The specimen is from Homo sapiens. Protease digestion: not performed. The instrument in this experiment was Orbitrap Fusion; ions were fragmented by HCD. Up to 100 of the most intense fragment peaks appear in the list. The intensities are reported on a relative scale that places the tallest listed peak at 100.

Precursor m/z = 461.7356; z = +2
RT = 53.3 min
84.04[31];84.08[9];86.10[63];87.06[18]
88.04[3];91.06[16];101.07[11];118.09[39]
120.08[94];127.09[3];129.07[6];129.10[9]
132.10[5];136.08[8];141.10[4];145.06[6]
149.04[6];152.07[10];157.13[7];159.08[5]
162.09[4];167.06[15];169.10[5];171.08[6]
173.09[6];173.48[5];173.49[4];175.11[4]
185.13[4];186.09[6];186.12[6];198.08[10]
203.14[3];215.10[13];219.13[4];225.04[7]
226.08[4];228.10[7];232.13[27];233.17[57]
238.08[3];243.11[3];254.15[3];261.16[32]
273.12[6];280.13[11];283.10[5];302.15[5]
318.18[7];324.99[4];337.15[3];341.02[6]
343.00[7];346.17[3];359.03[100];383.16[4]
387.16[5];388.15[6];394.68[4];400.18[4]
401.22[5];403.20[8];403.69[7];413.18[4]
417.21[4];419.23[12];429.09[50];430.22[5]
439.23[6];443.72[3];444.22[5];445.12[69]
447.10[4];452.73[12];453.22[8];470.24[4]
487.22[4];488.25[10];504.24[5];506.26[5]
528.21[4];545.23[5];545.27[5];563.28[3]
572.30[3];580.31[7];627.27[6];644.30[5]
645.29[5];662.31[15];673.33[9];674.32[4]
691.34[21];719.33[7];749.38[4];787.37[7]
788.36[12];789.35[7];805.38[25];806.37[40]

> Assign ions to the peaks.
118.09: y1 +V, 232.13: y2 +N, 417.21: y4 +GQ, 504.24: y5 +S, 662.31: y7 +GT, 261.16: b2 +FL, 318.18: b3 +G, 419.23: b4 +T, 506.26: b5 +S, 563.28: b6 +G, 691.34: b7 +Q, 805.38: b8 +N, 215.10: y2-NH3, 400.18: y4-NH3, 487.22: y5-NH3, 644.30: y7-H2O, 645.29: y7-NH3, 401.22: b4-H2O, 488.25: b5-H2O, 545.27: b6-H2O, 673.33: b7-H2O, 674.32: b7-NH3, 787.37: b8-H2O, 788.36: b8-NH3, 233.17: a2, 452.73: p-H2O++, 453.22: p-NH3++, 145.06: internal SG, 159.08: internal GT, 186.09: internal GQ, 243.11: internal QN, 273.12: internal SGQ, 387.16: internal SGQN, 84.04: immonium Q-NH3, 86.10: immonium L/I, 87.06: immonium N, 101.07: immonium Q, 120.08: immonium F

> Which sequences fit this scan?
FLGTSGQNV
Estimated confidence: high
Alternative assignments: none

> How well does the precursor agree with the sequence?
We calculate m/z 461.7351, so the error is +1.1 ppm.

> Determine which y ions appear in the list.
y1, y2, y4, y5 and y7.